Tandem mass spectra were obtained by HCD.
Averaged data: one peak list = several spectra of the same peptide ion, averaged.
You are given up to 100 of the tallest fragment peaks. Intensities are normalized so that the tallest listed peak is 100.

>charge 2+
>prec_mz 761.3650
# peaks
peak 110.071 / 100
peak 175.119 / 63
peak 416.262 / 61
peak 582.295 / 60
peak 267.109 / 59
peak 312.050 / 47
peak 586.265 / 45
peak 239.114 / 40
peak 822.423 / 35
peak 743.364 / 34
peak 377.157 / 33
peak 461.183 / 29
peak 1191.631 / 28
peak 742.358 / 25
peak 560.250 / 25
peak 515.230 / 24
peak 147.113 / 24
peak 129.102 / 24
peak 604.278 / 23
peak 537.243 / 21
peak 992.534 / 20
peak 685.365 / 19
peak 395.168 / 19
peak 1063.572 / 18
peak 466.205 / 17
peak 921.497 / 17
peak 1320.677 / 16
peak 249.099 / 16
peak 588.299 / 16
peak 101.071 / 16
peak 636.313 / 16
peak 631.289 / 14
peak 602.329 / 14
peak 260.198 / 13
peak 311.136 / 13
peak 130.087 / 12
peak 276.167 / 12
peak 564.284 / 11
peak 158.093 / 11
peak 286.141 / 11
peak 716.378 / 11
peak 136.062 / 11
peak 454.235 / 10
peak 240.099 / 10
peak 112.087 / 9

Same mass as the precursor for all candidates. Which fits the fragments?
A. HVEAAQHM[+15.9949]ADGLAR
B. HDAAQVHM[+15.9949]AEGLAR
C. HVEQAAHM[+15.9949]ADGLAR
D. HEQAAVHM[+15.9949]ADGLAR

Option D. Number of matched b and y ions: 4 for A, 4 for B, 4 for C and 9 for D.

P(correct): 0.99
Peak labels:
101.071  Q immonium
110.071  H immonium
112.087  R-NH3 immonium
158.093  y_1-NH3
175.119  y_1
239.114  a_2
249.099  b_2-H2O
267.109  b_2
286.141  int(DGL)
377.157  b_3-H2O
395.168  b_3
416.262  y_4
466.205  b_4
537.243  b_5
564.284  y_11²⁺
602.329  y_6
636.313  b_6
685.365  y_7-CH4SO
822.423  y_8-CH4SO
921.497  y_9-CH4SO
992.534  y_10-CH4SO
1063.572  y_11-CH4SO
1191.631  y_12-CH4SO
1320.677  y_13-CH4SO